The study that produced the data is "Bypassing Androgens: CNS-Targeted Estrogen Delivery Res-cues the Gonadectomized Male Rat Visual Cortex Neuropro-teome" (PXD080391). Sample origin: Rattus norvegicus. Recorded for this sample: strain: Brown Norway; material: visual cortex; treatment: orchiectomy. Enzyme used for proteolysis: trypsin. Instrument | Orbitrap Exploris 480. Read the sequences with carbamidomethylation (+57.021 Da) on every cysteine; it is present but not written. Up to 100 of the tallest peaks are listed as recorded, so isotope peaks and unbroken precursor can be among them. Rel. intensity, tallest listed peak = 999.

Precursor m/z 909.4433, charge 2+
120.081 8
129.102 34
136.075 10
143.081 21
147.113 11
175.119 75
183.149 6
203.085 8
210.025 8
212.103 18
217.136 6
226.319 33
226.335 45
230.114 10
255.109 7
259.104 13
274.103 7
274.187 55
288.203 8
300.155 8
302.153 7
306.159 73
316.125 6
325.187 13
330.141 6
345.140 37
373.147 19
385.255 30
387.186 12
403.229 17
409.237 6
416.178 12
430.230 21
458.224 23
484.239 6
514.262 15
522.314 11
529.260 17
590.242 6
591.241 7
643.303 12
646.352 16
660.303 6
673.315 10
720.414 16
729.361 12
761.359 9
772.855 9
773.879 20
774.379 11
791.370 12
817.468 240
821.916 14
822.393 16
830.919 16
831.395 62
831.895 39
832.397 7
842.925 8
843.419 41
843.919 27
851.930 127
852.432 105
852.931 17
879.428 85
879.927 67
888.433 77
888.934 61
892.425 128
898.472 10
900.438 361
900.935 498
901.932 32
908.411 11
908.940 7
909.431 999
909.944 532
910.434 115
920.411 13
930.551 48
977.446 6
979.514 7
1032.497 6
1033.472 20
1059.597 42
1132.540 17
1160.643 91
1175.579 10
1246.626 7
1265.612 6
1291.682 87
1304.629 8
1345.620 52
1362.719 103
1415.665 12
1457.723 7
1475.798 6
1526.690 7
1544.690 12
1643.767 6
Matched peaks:
175.119 → y1
274.187 → y2
403.229 → y3
791.370 → y6
920.411 → y7
1175.579 → y9
1304.629 → y10
773.879 → y12++
851.930 → y13++
514.262 → b4
643.303 → b5
898.472 → b7
1415.665 → b11
1544.690 → b12
772.855 → b12++
1643.767 → b13
822.393 → b13++
842.925 → y13-H2O++
843.419 → y13-NH3++
255.109 → b2-NH3
1526.690 → b12-H2O
900.438 → parent-H2O++
900.935 → parent-NH3++
774.379 → y12++ isotope
843.919 → y13-NH3++ isotope
852.432 → y13++ isotope
852.931 → y13++ 2nd isotope
Sequence: DRLEEVREQMEEVR
Conf.: 99%
Modified residues: none | Precursor mass error: -0.9 ppm | Cleavages seen: 9 of 13 | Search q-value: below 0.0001 | Measured neutral mass: 1816.872 Da